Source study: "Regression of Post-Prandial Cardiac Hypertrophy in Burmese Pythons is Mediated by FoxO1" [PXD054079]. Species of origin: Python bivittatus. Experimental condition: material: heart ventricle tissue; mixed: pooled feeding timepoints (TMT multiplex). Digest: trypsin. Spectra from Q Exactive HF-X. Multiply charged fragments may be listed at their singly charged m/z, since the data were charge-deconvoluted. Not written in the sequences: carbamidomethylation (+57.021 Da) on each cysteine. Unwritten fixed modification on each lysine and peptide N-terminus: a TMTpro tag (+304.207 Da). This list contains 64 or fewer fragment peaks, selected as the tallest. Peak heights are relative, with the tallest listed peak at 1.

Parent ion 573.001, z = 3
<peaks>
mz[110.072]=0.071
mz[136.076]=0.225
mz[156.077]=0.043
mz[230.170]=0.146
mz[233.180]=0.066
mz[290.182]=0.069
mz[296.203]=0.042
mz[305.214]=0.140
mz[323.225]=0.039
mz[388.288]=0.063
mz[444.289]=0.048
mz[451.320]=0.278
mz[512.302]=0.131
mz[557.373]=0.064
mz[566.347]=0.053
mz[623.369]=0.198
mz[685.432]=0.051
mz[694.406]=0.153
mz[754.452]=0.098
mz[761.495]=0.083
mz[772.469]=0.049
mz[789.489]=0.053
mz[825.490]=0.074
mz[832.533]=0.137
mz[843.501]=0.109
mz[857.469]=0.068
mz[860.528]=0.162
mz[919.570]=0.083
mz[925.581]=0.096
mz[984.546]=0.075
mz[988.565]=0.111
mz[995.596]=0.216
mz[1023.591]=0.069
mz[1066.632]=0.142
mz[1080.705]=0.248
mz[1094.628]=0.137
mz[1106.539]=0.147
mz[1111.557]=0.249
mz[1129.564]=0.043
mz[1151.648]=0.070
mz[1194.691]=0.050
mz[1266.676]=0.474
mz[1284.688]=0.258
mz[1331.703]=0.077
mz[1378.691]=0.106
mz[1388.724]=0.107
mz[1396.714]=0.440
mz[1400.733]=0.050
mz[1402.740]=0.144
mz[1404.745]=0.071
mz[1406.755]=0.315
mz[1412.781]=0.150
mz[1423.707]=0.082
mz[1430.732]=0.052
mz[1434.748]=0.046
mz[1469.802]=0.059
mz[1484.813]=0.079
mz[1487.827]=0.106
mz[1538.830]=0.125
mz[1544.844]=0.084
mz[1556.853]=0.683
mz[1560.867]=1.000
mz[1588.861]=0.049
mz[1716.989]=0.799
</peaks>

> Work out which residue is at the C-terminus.
It is lysine (K).

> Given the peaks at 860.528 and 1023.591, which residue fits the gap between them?
Gap: 163.063 | Match: tyrosine (Y) | Residue mass: 163.063

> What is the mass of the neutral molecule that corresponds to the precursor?
Taking the proton mass 1.00728 off the m/z and then multiplying by 3 gives 1715.981 Da.

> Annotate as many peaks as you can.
{"imm(Y)": 136.076, "intact tag": 305.214, "y1": 451.320, "b6 2+": 512.302, "b2-NH3": 557.373, "y2": 566.347, "y3": 623.369, "b3-NH3": 685.432, "y4": 694.406, "a4": 761.495, "b4-NH3": 772.469, "b4": 789.489, "a5": 832.533, "b5-NH3": 843.501, "y5": 857.469, "b5": 860.528, "a6": 995.596, "b6": 1023.591, "a7": 1066.632, "b7": 1094.628, "b8": 1151.648, "b9": 1266.676, "precursor": 1716.989}

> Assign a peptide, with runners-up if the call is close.
RLQSAYAGDK (99%)

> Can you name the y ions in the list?
y1, y2, y3, y4 and y5.

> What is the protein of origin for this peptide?
Spectrin beta chain (LOC103066834, A0A9F2N7W4), residues 1868 to 1877.